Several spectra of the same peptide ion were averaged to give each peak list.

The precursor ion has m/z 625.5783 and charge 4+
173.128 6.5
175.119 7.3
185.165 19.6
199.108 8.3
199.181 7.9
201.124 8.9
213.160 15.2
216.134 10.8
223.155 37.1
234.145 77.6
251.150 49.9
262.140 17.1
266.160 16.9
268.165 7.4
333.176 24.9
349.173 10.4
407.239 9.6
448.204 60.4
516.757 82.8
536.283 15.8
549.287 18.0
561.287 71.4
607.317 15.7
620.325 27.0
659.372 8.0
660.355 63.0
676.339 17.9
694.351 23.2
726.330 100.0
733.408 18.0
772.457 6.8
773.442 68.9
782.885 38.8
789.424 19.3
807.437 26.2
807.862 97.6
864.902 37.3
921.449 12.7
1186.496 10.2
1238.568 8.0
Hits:
- HLGVEASLKPTKWDGM(+15.99)LASLDSK (confidence 95%)
Monoisotopic mass: 2498.2839 Da | Share of listed intensity explained: 36% | Backbone bonds with an ion: 13 of 22 | Protein's organism: Escherichia coli | Residues the ladder does not order: H1-L2, G3-V4, P10-K12, W13-M16, S19-L20, S22-K23
Peak assignments:
y2-H2O: 216.134
a2: 223.155
y2: 234.145
b2: 251.150
y3: 349.173
b4: 407.239
b5: 536.283
y5: 549.287
b6: 607.317
y6: 620.325
b7-H2O: 676.339
b7: 694.351
y7: 733.408
y14++: 782.885
b8-H2O: 789.424
b8: 807.437
y11: 1238.568

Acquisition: Sample: Escherichia coli. Fragmentation was carried out by HCD.